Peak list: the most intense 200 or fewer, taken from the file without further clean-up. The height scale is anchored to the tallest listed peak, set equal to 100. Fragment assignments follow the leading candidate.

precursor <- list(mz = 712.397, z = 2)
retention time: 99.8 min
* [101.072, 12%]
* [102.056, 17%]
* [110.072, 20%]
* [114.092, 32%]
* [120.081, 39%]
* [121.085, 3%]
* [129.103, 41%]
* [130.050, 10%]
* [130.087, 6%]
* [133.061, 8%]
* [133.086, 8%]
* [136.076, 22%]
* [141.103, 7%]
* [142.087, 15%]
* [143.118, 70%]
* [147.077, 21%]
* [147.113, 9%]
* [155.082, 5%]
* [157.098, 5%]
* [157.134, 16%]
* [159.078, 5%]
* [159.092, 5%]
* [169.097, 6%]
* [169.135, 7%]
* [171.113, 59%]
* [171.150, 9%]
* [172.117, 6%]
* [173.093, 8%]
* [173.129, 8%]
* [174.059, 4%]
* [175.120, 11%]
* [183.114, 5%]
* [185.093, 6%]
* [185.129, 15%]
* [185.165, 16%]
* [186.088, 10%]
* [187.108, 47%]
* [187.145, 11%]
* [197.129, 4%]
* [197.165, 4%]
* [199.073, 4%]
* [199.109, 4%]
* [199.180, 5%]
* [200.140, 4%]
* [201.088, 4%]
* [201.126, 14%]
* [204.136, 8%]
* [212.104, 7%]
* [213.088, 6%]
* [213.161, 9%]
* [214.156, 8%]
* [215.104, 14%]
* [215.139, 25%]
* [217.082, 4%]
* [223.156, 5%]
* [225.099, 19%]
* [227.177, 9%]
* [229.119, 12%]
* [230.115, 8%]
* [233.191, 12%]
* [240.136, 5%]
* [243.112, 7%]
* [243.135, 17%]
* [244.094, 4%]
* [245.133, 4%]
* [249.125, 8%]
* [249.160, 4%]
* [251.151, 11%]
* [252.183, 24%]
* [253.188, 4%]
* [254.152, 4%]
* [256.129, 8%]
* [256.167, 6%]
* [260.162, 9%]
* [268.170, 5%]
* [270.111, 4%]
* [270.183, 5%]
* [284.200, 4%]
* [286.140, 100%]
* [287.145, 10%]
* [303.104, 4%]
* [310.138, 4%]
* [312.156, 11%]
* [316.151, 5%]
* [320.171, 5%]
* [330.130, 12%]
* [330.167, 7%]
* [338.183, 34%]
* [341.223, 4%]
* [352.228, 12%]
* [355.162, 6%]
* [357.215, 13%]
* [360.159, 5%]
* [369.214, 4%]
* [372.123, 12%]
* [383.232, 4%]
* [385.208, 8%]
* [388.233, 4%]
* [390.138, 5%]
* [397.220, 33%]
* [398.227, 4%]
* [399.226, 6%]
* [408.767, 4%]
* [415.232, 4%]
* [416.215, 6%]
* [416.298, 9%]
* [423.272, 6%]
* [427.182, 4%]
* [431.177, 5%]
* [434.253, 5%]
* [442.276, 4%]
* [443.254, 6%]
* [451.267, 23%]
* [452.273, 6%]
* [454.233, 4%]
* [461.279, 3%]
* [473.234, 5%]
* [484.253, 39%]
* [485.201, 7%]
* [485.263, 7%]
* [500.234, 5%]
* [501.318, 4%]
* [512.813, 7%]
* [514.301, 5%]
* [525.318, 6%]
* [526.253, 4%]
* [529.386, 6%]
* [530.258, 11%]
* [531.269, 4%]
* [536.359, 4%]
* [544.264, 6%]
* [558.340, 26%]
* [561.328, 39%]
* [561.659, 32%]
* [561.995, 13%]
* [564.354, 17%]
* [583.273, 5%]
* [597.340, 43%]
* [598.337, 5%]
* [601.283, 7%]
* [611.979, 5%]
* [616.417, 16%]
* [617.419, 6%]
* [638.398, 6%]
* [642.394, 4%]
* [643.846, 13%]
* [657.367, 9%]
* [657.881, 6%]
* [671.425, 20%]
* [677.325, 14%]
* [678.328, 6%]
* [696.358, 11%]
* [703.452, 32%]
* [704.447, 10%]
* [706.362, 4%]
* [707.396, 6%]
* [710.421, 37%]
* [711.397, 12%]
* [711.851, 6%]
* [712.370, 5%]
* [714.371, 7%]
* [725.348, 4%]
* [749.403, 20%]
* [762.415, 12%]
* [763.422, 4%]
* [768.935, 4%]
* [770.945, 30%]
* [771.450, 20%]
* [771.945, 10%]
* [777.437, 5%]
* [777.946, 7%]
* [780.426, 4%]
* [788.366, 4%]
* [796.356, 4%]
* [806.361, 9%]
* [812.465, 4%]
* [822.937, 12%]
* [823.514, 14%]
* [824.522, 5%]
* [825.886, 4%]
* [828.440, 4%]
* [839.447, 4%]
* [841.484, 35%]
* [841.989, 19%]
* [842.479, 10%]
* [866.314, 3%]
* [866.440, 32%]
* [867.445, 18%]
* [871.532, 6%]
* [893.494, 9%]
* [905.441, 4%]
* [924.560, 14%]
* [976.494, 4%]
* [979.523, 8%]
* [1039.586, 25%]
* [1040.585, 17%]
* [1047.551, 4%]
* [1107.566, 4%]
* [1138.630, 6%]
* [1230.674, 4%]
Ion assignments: 147.077 y1; 260.162 y2; 397.220 y3; 484.253 y4; 597.340 y5; 710.421 y6; 823.514 y7; 924.560 y8; 1039.586 y9; 171.113 b2; 286.140 b3; 385.208 b4; 500.234 b5; 601.283 b6; 714.371 b7; 130.050 y1-NH3; 243.135 y2-NH3; 583.273 b6-H2O; 696.358 b7-H2O; 143.118 a2; 357.215 a4; 312.156 internal DTL-H2O; 316.151 internal VDT; 320.171 internal ISH-H2O; 330.130 internal DVD; 330.167 internal DTL; 338.183 internal ISH; 431.177 internal DVDT; 443.254 internal DTLI; 451.267 internal IISH; 101.072 Imm-Q; 110.072 Imm-H; 172.117 b2 13C; 287.145 b3 13C; 398.227 y3 13C; 452.273 internal IISH 13C; 824.522 y7 13C; 1040.585 y9 13C
Candidates, best first: {"GLDVDTLIISHIQ": "confident"}
Formula: C63H106N16O21 | Calculated mass: 1422.7718 Da | Matched intensity: 32% | Bond coverage: 11 of 12 | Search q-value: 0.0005 | Protein: Uncharacterized protein (AXG93_2018s1220, A0A176WFA4) | Protein's organism: Marchantia polymorpha | Neutral mass: 1422.779 Da | Residues whose order the peaks leave open: G1-L2

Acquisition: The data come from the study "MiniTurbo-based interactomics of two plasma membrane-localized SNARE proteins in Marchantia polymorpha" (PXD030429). The sample under study is from Marchantia polymorpha. The proteins underwent trypsin digestion. Acquisition: HCD on Q Exactive.